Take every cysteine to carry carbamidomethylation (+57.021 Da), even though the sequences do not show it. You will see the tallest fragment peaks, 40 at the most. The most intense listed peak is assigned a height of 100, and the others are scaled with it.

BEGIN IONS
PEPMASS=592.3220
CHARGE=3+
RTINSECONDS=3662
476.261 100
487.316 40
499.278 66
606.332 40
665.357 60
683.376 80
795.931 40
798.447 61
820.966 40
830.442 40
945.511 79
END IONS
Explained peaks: 798.447 y(8), 945.511 y(9), 795.931 y(15) 2+, 683.376 b(7), 830.442 b(8), 665.357 b(7)-H2O
Candidates, best first:
  LAPSSQVFFGPALDAVR	90%
PTMs: none
Formula: C82H127N21O23
Calculated monoisotopic mass: 1773.9414 Da
Error: +1.6 ppm
Bond coverage: 4 of 16
From protein: Endothelial cell-selective adhesion molecule (Esam, Q925F2)
Protein's organism: Mus musculus

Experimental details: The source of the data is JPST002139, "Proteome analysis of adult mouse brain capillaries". The biological source of the sample is Mus musculus. Experimental condition: time: adult. Proteolysis: trypsin. Data acquired on TripleTOF 5600.